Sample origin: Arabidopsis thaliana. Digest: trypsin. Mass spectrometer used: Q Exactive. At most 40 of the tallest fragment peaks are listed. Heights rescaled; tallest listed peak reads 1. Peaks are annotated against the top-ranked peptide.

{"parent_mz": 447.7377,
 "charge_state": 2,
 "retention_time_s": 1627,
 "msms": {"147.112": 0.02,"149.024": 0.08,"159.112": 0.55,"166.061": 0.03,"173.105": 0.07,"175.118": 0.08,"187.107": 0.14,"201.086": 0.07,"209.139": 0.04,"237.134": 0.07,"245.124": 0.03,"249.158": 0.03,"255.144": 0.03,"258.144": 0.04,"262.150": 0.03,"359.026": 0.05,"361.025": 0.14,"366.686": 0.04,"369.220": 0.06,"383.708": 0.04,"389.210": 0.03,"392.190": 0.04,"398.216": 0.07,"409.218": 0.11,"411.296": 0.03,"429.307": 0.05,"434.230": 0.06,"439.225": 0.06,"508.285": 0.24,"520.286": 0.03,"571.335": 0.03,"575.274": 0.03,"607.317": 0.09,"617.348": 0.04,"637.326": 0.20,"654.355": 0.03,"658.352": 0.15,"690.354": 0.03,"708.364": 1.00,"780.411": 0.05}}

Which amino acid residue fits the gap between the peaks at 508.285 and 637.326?
A gap of 129.041 fits glutamate (E), residue mass 129.043.

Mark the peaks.
y(1)+ 175.118, y(2)+ 262.150, y(3)+ 409.218, y(4)+ 508.285, y(5)+ 637.326, y(6)+ 708.364, b(2)+ 187.107, b(3)+ 258.144, y(2)-NH3+ 245.124, y(3)-NH3+ 392.190, y(6)-H2O+ 690.354, a(2)+ 159.112, p-NH3++ 439.225, int(AE) 201.086

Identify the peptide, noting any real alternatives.
SVAEVFSR [99%]

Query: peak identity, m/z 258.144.
mz=258.144; ion=b(3)+; description=the first 3 residues (SVA), charge 1+